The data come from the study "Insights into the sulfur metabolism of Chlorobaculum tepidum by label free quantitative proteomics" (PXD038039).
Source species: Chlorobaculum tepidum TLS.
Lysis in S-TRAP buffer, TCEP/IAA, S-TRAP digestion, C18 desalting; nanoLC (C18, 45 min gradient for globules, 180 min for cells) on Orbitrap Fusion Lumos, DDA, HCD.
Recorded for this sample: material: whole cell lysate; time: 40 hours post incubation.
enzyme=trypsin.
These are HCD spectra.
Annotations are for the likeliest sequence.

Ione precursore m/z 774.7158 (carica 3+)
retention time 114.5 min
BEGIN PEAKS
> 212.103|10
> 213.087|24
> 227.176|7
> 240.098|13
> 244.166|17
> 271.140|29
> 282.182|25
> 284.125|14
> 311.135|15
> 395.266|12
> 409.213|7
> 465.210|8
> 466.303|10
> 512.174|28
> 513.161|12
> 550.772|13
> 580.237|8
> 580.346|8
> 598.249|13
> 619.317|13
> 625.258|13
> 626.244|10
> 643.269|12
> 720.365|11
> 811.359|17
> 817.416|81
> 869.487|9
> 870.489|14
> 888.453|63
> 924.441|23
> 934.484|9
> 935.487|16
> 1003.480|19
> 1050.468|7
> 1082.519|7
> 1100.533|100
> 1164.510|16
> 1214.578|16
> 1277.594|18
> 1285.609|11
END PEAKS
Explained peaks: 619.32: y6 | 720.37: y7 +T | 817.42: y8 +P | 409.21: y8^2 | 888.45: y9 +A | 1003.48: y10 +D | 1100.53: y11 +P | 550.77: y11^2 | 1214.58: y12 +N | 1285.61: y13 +A | 643.27: b7 | 811.36: b9 +PA | 924.44: b10 +I | 1082.52: y11-18 | 512.17: b6-18 | 513.16: b6-17 | 625.26: b7-18 | 626.24: b7-17 | 212.10: internal-NP | 213.09: internal-PD | 227.18: internal-II | 271.14: internal-QAA | 282.18: internal-IPA | 284.13: internal-PDA | 395.27: internal-IPAI | 466.30: internal-PAIIA | 580.35: internal-PAIIAN
Ranked matches:
1) EGGDNGIPAIIANPDAPTSQAASR 90%
Mods: none | Elemental formula: C96H156N30O37 | Calculated mass: 2321.1248 Da | Error: +0.3 ppm | Bond coverage: 11 of 23 | Protein: Iron-sulfur cluster carrier protein (CT1785, Q8KBK2) | Residues: 333-356 | Species: Chlorobaculum tepidum